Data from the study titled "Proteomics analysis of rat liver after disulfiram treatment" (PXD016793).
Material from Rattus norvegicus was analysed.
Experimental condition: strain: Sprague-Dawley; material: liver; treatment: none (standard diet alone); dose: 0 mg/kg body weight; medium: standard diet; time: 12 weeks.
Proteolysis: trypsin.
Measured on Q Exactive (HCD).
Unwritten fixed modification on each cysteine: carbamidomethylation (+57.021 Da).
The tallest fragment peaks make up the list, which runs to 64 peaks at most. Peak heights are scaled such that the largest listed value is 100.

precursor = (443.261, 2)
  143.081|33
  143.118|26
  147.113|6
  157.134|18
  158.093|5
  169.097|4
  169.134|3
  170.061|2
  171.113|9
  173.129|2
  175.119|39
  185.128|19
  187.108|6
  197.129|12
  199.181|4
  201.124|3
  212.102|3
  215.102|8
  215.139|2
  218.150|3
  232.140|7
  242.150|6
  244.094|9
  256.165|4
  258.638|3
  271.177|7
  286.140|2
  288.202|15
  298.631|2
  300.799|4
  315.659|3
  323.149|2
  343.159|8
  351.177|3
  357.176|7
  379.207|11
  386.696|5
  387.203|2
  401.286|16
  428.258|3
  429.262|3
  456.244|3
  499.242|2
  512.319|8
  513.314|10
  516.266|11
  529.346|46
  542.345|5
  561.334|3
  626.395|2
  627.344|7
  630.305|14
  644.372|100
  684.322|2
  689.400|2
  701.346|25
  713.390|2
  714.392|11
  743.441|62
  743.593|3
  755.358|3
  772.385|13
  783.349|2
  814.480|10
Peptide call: AAVDQIIR (confidence 0.99)
Mods: none; Formula: C38H68N12O12; Calculated mass: 884.5080 Da; Intensity explained: 64%; Source protein: NADPH-dependent 3-demethoxyubiquinone 3-hydroxylase, mitochondrial (Coq7, Q63619); Protein's organism: Rattus norvegicus; Residues whose order the peaks leave open: none
Marked peaks:
mz,ion
143.081,b2
143.118,int AV-CO
158.093,y1-NH3
171.113,int AV
175.119,y1
187.108,int VD-CO
215.102,int VD
242.150,b3
244.094,int DQ
271.177,y2-NH3
286.140,int AVD
288.202,y2
343.159,int VDQ
357.176,b4
401.286,y3
456.244,int VDQI
512.319,y4-NH3
529.346,y4
627.344,y5-NH3
644.372,y5
743.441,y6
814.480,y7